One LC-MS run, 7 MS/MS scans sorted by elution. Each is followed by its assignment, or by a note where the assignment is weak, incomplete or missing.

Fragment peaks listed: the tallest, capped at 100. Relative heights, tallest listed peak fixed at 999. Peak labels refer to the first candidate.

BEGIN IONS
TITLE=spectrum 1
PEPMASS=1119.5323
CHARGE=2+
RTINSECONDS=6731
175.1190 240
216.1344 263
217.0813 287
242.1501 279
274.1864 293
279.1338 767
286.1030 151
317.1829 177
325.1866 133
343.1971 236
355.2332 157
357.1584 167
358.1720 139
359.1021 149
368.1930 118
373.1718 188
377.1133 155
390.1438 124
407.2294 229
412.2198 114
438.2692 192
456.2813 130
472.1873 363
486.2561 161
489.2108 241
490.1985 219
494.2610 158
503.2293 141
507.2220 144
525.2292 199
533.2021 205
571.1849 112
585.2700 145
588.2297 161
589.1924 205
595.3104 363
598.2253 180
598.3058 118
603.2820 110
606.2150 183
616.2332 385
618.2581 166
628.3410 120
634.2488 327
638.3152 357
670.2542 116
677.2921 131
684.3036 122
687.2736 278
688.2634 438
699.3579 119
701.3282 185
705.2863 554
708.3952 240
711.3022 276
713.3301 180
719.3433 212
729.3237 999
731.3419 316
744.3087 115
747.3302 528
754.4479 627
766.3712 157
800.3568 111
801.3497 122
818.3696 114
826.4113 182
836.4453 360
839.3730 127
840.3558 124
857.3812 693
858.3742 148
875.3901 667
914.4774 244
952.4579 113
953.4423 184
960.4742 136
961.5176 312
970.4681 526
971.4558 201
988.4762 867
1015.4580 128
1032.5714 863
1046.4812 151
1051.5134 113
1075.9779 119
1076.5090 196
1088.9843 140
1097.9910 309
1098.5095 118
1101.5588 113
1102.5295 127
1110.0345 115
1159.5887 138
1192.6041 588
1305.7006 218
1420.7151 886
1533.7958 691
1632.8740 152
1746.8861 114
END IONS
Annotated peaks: 217.08 [b_2]; 242.15 [internal-GAL]; 279.13 [y_2]; 317.18 [internal-TSK]; 325.19 [internal-PVGA]; 343.20 [internal-GALT]; 357.16 [internal-C[Carbamidomethyl]PV]; 358.17 [internal-SGNV]; 390.14 [internal-MSGN]; 407.23 [y_3]; 438.27 [internal-PVGAL]; 494.26 [y_4]; 589.19 [b_6-NH3]; 595.31 [y_5]; 606.22 [b_6]; 677.29 [a_7]; 687.27 [b_7-H2O]; 688.26 [b_7-NH3]; 705.29 [b_7]; 708.40 [y_6]; 800.36 [b_8-H2O]; 801.35 [b_8-NH3]; 818.37 [b_8]; 836.45 [y_8]; 1032.57 [y_10]; 1046.48 [b_10]; 1192.60 [y_11]; 1305.70 [y_12]; 1420.72 [y_13]; 1533.80 [y_14]; 1632.87 [y_15]
Candidates, best first:
  SEMSGNVIDLC[Carbamidomethyl]PVGALTSKPY - 0.90

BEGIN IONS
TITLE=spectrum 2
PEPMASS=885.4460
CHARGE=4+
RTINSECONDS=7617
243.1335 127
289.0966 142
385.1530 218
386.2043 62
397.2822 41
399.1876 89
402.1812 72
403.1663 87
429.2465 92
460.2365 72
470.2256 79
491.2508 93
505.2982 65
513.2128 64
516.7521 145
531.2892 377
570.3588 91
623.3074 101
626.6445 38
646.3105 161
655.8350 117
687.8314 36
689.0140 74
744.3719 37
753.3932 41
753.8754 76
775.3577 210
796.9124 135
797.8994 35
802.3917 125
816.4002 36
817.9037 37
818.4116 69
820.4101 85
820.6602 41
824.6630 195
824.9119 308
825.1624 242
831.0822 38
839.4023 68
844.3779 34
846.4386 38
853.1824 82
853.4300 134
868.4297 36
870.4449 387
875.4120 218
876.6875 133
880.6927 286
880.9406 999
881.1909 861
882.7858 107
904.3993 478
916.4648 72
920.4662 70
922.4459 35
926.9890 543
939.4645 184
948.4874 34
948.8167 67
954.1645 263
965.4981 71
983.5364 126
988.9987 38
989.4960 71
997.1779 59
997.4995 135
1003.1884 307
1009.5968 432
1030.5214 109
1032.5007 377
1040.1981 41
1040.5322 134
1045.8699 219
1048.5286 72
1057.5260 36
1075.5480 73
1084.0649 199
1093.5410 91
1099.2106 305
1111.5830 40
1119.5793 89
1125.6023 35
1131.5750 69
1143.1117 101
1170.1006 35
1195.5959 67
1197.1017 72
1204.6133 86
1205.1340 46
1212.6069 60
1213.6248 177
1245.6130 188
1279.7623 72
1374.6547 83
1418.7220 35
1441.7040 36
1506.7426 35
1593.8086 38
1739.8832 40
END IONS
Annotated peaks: 243.13 [b_2]; 289.10 [internal-C[Carbamidomethyl]Q]; 385.15 [b_3-H2O]; 402.18 [internal-LC[Carbamidomethyl]Q]; 403.17 [b_3]; 513.21 [b_4-H2O]; 516.75 [y_9^2]; 531.29 [y_5]; 623.31 [y_11^2]; 626.64 [y_16^3]; 646.31 [y_6]; 687.83 [y_12^2]; 744.37 [y_13^2]; 775.36 [y_7]; 817.90 [y_14^2]; 818.41 [y_14^2+i]; 824.66 [y_28^4]; 824.91 [y_28^4+i]; 825.16 [y_28^4+2i]; 875.41 [y_15^2]; 880.69 [prec-H2O^4]; 880.94 [prec-NH3^4]; 881.19 [prec-NH3^4+i]; 882.79 [y_23^3]; 904.40 [y_8]; 920.47 [y_24^3]; 939.46 [y_16^2]; 954.16 [y_25^3]; 989.00 [y_17^2]; 989.50 [y_17^2+i]; 1003.19 [y_26^3]; 1030.52 [b_8-H2O]; 1032.50 [y_9]; 1045.87 [y_27^3]; 1048.53 [b_8]; 1099.21 [y_28^3]; 1131.58 [y_10]; 1195.60 [b_20-NH3^2]; 1197.10 [y_21^2]; 1245.61 [y_11]; 1374.65 [y_12]
Candidates, best first:
  ELC[Carbamidomethyl]QFTLRPLSESVKDFIENVKEEDGGIER selected as M+1 - 0.99

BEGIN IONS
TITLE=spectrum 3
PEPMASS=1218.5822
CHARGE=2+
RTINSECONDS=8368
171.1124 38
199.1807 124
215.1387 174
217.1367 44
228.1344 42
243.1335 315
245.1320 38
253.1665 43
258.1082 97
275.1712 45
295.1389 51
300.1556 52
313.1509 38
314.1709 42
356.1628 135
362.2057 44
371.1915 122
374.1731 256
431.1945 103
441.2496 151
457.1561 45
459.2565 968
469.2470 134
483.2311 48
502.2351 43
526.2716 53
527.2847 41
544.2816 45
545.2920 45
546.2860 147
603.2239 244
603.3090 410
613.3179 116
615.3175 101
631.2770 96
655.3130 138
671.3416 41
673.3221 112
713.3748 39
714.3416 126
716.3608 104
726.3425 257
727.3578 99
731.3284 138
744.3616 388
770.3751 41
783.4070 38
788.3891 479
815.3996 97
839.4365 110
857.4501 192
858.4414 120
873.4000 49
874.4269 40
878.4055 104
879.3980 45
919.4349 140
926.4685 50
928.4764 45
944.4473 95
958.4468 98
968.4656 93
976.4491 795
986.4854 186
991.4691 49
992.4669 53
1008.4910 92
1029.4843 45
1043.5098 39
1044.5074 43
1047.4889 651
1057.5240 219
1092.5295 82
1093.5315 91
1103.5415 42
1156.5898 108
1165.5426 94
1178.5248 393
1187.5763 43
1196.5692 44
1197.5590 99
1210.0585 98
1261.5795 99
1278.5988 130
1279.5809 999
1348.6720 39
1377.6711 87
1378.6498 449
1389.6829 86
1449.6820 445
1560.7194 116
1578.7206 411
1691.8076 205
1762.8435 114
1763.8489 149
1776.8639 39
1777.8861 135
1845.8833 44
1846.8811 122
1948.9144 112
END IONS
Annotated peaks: 171.11 [internal-LG]; 215.14 [a_2]; 217.14 [internal-LM-CO]; 243.13 [b_2]; 245.13 [internal-LM]; 258.11 [internal-GEA]; 275.17 [y_2]; 295.14 [internal-PSQ-H2O]; 300.16 [internal-LGE]; 313.15 [internal-PSQ]; 314.17 [internal-EAL]; 356.16 [b_3-H2O]; 362.21 [y_3]; 371.19 [internal-LGEA]; 374.17 [b_3]; 431.19 [internal-MLGE]; 441.25 [y_4-H2O]; 459.26 [y_4]; 469.25 [b_4-H2O]; 526.27 [b_5-H2O]; 544.28 [b_5]; 546.29 [y_5]; 603.31 [y_6]; 655.31 [b_6-H2O]; 673.32 [b_6]; 714.34 [y_7-NH3]; 716.36 [a_7]; 726.34 [b_7-H2O]; 744.36 [b_7]; 770.38 [y_8-H2O]; 788.39 [y_8]; 839.44 [b_8-H2O]; 857.45 [b_8]; 919.43 [y_9]; 958.45 [y_10-H2O]; 968.47 [b_9-H2O]; 976.45 [y_10]; 986.49 [b_9]; 1029.48 [y_11-H2O]; 1047.49 [y_11]; 1057.52 [b_10]; 1156.59 [b_11]; 1178.52 [y_12]; 1261.58 [y_13-H2O]; 1279.58 [y_13]; 1378.65 [y_14]; 1449.68 [y_15]; 1560.72 [y_16-H2O]; 1578.72 [y_16]; 1691.81 [y_17]; 1762.84 [y_18]; 1763.85 [y_18+i]; 1948.91 [y_20]
Candidates, best first:
  ELMLGEALEAVTMAGMGQGSPSQK selected as M+1 - 0.99

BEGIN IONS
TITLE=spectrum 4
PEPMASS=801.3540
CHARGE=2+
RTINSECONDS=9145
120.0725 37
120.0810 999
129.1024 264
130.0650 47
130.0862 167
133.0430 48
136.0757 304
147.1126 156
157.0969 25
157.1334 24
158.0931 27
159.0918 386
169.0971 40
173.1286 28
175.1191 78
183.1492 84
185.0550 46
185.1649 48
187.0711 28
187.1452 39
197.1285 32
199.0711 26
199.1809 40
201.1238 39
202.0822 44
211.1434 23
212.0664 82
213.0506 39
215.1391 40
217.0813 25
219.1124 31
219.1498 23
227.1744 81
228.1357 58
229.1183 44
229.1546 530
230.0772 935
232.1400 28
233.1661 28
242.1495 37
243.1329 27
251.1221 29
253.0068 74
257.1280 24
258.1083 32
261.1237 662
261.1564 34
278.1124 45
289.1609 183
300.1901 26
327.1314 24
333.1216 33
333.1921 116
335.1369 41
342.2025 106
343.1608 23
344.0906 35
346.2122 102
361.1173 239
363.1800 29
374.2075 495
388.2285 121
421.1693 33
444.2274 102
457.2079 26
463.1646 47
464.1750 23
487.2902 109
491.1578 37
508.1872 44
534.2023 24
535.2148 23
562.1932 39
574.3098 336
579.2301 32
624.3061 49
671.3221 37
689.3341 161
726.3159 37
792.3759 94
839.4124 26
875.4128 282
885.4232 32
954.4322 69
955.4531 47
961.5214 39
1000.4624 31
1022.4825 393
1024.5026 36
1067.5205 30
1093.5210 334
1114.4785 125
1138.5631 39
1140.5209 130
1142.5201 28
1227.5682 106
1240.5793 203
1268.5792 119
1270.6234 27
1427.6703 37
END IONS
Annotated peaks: 120.08 [F immonium]; 129.10 [internal-VG-CO]; 157.10 [internal-VG]; 158.09 [y_1-NH3]; 159.09 [W immonium]; 175.12 [y_1]; 202.08 [a_2]; 212.07 [b_2-H2O]; 213.05 [b_2-NH3]; 219.11 [internal-FA]; 230.08 [b_2]; 232.14 [y_2]; 289.16 [y_3]; 333.12 [a_3]; 344.09 [b_3-NH3]; 361.12 [b_3]; 388.23 [y_4]; 491.16 [b_4-NH3]; 508.19 [b_4]; 562.19 [b_5-NH3]; 574.31 [y_5]; 579.23 [b_5]; 671.32 [y_6-H2O]; 689.33 [y_6]; 875.41 [y_7]; 1022.48 [y_8]; 1093.52 [y_9]; 1240.58 [y_10]
Candidates, best first:
  DNMFAFWDWVGGR selected as M+1 - 0.99

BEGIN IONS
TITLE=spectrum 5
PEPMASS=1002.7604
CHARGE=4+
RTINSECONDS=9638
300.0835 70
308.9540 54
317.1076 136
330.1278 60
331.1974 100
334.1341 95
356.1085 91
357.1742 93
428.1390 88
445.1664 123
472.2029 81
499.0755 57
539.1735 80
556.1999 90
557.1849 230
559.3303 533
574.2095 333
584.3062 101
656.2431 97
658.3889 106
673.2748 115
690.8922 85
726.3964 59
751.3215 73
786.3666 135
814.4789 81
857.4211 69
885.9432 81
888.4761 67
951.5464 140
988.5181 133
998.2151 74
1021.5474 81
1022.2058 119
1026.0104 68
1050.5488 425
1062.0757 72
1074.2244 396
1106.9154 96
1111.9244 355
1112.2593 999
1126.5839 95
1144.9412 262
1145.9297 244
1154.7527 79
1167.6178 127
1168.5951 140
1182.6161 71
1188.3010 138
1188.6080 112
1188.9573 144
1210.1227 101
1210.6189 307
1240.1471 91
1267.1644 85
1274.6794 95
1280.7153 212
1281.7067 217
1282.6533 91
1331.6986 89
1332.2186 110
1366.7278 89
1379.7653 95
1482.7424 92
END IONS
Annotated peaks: 300.08 [b_3-NH3]; 317.11 [b_3]; 357.17 [internal-QEV]; 428.14 [b_4-NH3]; 445.17 [b_4]; 472.20 [internal-DQEV]; 556.20 [b_5-H2O]; 557.18 [b_5-NH3]; 559.33 [y_5]; 574.21 [b_5]; 584.31 [y_11^2]; 656.24 [b_6-NH3]; 658.39 [y_6]; 673.27 [b_6]; 786.37 [b_7]; 814.48 [y_8]; 951.55 [y_9]; 988.52 [y_28^3]; 1021.55 [y_29^3]; 1026.01 [y_19^2]; 1050.55 [y_30^3]; 1074.22 [y_31^3]; 1111.92 [y_32^3]; 1112.26 [y_32^3+i]; 1144.94 [y_33^3]; 1167.62 [y_11]; 1274.68 [y_24^2]; 1280.72 [y_12]; 1366.73 [y_26^2]; 1379.77 [y_13]
Candidates, best first:
  SNDQEVLASVC[Carbamidomethyl]AAIANIAKDEENLAVITDHGVVPMLAK selected as M+2 - 0.50
  SNDQEVLASVC[Carbamidomethyl]AAIANIAKDEEN[Deamidated]LAVITDHGVVPMLAK selected as M+1 - 0.25
  SNDQEVLASVC[Carbamidomethyl]AAIAN[Deamidated]IAKDEENLAVITDHGVVPMLAK selected as M+1 - 0.15
Deamidation and a 13C precursor both add about 1 Da.

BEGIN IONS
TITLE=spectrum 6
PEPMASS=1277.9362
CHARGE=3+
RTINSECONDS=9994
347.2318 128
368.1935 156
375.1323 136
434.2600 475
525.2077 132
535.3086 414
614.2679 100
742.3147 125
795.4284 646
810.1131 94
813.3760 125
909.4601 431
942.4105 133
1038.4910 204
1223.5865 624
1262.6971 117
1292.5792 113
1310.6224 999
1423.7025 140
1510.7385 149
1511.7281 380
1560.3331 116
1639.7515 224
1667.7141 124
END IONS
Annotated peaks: 347.23 [y_3]; 368.19 [internal-PAAQ]; 375.13 [b_3]; 434.26 [y_4]; 525.21 [b_5-H2O]; 535.31 [y_5]; 614.27 [b_6]; 742.31 [b_7]; 795.43 [y_7]; 909.46 [y_8]; 942.41 [b_9]; 1038.49 [y_9]; 1223.59 [y_11]; 1310.62 [y_12]; 1423.70 [y_13]; 1510.74 [y_14]; 1639.75 [y_15]
Candidates, best first:
  ENMPAAQAEYNSIMDIAVQIESLSGQENPYTSLSK selected as M+3 - 0.55
  ENMPAAQAEYN[Deamidated]SIMDIAVQIESLSGQENPYTSLSK selected as M+2 - 0.30
  ENMPAAQAEYNSIMDIAVQ[Deamidated]IESLSGQENPYTSLSK selected as M+2 - 0.05
Deamidation and a 13C precursor both add about 1 Da.

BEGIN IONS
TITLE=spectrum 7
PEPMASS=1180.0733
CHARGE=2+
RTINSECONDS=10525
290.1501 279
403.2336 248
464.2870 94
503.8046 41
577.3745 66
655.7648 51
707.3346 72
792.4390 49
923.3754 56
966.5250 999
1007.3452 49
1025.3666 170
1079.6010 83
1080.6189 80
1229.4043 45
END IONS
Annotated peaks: 290.15 [b_2]; 403.23 [b_3]; 464.29 [y_4]; 577.37 [y_5]; 923.38 [b_7]; 966.53 [y_8]
Candidates, best first:
  [Carbamyl]-VFIMDNC[Carbamidomethyl]EDLIPEYLGFIK - 0.40
  something else - 0.60

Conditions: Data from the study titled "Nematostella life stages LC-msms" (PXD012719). The material is from Nematostella vectensis. Proteins were subjected to digestion with trypsin. The instrument was Q Exactive, and the fragmentation method was HCD.